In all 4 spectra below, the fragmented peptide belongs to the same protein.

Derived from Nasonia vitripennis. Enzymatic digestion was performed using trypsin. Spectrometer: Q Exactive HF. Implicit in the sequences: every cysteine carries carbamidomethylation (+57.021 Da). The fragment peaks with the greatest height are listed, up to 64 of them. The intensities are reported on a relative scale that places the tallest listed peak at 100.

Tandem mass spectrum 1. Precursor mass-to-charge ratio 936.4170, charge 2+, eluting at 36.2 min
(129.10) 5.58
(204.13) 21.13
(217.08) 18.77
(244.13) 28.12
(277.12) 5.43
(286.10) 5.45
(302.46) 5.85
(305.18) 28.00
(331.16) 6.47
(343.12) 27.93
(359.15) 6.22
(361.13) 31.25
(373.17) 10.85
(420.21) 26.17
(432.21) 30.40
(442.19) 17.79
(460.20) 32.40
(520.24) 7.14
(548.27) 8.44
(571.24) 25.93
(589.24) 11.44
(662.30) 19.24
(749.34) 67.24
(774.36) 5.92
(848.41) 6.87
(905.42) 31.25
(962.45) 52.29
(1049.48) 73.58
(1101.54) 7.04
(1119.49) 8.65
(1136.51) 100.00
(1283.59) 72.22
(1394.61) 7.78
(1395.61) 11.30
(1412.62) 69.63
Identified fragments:
- 204.13: y2 +GK
- 305.18: y3 +T
- 420.21: y4 +D
- 548.27: y5 +Q
- 662.30: y6 +N
- 749.34: y7 +S
- 848.41: y8 +V
- 905.42: y9 +G
- 962.45: y10 +G
- 1049.48: y11 +S
- 1136.51: y12 +S
- 1283.59: y13 +F
- 1412.62: y14 +E
- 217.08: b2 +TD
- 361.13: b4 +SG
- 460.20: b5 +V
- 589.24: b6 +E
- 129.10: y1-H2O
- 1119.49: y12-NH3
- 1394.61: y14-H2O
- 1395.61: y14-NH3
- 286.10: b3-H2O
- 343.12: b4-H2O
- 442.19: b5-H2O
- 571.24: b6-H2O
- 432.21: a5
- 244.13: int. SGV
- 277.12: int. EF
- 359.15: int. DSGV
- 373.17: int. SGVE
Assignment: TDSGVEFSSGGVSNQDTGK (almost certain, 99%)

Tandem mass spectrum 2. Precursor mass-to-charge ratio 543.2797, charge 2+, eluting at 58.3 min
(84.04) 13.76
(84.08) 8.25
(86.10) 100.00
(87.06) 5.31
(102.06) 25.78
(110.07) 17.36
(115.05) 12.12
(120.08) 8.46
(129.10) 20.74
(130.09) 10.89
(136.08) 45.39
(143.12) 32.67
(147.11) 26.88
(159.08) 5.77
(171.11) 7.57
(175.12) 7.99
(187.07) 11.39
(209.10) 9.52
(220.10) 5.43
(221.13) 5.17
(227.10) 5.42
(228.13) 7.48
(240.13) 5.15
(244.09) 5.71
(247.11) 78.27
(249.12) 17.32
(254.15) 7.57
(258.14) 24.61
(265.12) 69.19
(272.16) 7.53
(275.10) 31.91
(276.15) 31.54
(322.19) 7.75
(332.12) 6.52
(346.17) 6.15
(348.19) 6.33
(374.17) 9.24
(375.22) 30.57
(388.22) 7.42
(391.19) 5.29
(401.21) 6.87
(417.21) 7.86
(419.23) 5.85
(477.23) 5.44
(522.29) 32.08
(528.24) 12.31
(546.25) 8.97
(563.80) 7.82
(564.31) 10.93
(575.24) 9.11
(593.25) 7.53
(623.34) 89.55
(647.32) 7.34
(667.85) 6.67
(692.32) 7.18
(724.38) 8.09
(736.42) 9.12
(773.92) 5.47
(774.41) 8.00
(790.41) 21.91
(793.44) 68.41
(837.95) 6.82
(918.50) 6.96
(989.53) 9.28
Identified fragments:
- 147.11: y1 +K
- 276.15: y2 +E
- 375.22: y3 +V
- 522.29: y4 +F
- 623.34: y5 +T
- 736.42: y6 +L
- 793.44: y7 +G
- 129.10: y1-H2O
- 130.09: y1-NH3
- 258.14: y2-H2O
- 388.22: y7-H2O^2
- 275.10: b2-H2O
- 332.12: b3-H2O
- 546.25: b5-H2O
- 102.06: a1
- 265.12: a2
- 143.12: int. GL-CO
- 171.11: int. GL
- 221.13: int. TF-CO
- 249.12: int. TF
- 254.15: int. GLT-H2O
- 272.16: int. GLT
- 348.19: int. TFV
- 419.23: int. GLTF
- 477.23: int. TFVE
- 84.04: imm(E-H2O)
- 84.08: imm(K-NH3)
- 86.10: imm(L/I)
- 120.08: imm(F)
- 136.08: imm(Y)
Assignment: EYGLTFVEK (almost certain, 99%)

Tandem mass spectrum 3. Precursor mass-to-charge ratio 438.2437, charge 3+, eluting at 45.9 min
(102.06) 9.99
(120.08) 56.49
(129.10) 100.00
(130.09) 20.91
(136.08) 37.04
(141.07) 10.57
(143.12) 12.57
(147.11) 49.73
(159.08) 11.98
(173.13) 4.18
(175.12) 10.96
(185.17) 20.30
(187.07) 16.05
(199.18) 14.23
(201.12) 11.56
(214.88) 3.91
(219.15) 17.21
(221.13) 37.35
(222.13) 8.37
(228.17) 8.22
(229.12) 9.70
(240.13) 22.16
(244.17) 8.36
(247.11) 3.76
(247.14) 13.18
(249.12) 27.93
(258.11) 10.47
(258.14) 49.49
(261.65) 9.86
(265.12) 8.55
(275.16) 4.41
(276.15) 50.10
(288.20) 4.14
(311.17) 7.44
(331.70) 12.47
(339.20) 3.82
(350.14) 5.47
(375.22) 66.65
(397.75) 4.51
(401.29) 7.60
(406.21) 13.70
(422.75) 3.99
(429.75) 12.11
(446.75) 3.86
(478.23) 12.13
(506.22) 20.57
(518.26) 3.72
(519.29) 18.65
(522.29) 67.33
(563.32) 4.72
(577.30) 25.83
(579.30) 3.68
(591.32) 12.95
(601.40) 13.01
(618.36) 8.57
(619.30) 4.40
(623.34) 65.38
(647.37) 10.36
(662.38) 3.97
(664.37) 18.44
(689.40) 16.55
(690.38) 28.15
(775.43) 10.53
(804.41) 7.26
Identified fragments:
- 147.11: y1 +K
- 276.15: y2 +E
- 375.22: y3 +V
- 522.29: y4 +F
- 261.65: y4^2
- 623.34: y5 +T
- 228.17: b2 +VK
- 577.30: b5 +EYG
- 690.38: b6 +L
- 129.10: y1-H2O
- 130.09: y1-NH3
- 258.14: y2-H2O
- 775.43: y7-H2O
- 339.20: b3-H2O
- 201.12: int. VE-CO
- 219.15: int. FV-CO
- 221.13: int. TF-CO
- 229.12: int. VE
- 247.14: int. FV
- 249.12: int. TF
- 478.23: int. KEYG
- 102.06: imm(E)
- 120.08: imm(F)
- 136.08: imm(Y)
Assignment: VKEYGLTFVEK (almost certain, 99%)

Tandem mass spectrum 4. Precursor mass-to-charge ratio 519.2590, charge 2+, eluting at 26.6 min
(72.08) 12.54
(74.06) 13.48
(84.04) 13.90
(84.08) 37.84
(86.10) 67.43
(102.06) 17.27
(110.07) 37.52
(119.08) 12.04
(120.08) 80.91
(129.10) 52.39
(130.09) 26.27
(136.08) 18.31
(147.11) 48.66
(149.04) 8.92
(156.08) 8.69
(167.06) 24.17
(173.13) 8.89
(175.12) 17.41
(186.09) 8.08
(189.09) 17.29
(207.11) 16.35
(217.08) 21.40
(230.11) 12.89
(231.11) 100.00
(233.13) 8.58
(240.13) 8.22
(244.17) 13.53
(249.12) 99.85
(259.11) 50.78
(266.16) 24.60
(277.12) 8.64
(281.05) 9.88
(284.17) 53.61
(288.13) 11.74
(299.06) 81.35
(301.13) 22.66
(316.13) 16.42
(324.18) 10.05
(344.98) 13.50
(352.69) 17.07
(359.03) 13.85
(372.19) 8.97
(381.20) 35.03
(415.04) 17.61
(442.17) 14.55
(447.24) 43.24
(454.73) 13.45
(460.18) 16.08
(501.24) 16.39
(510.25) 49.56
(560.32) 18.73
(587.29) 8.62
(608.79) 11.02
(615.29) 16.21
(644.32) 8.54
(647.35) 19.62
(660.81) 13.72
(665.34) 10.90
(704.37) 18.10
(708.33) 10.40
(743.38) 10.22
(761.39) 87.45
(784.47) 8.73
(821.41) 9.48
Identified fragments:
- 147.11: y1 +K
- 284.17: y2 +H
- 447.24: y3 +Y
- 560.32: y4 +I
- 647.35: y5 +S
- 324.18: y5^2
- 704.37: y6 +G
- 352.69: y6^2
- 761.39: y7 +G
- 381.20: y7^2
- 454.73: y8^2 +F
- 277.12: b2 +EF
- 129.10: y1-H2O
- 130.09: y1-NH3
- 266.16: y2-H2O
- 743.38: y7-H2O
- 372.19: y7-H2O^2
- 259.11: b2-H2O
- 316.13: b3-H2O
- 102.06: a1
- 249.12: a2
- 510.25: precursor-H2O^2
- 301.13: int. YH
- 501.24: int. SIYH
- 84.04: imm(E-H2O)
- 84.08: imm(K-NH3)
- 86.10: imm(L/I)
- 110.07: imm(H)
- 120.08: imm(F)
- 136.08: imm(Y)
Assignment: EFGGSIYHK (highly likely, 90%)

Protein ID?
Voltage-dependent anion-selective channel protein 3 (100120516, A0A7M7GKF6).

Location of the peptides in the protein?
TDSGVEFSSGGVSNQDTGK (34-52), VKEYGLTFVEK (63-73), EYGLTFVEK (65-73), EFGGSIYHK (189-197).

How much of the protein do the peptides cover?
The sequence coverage is 39 of 283 residues, equal to 14%.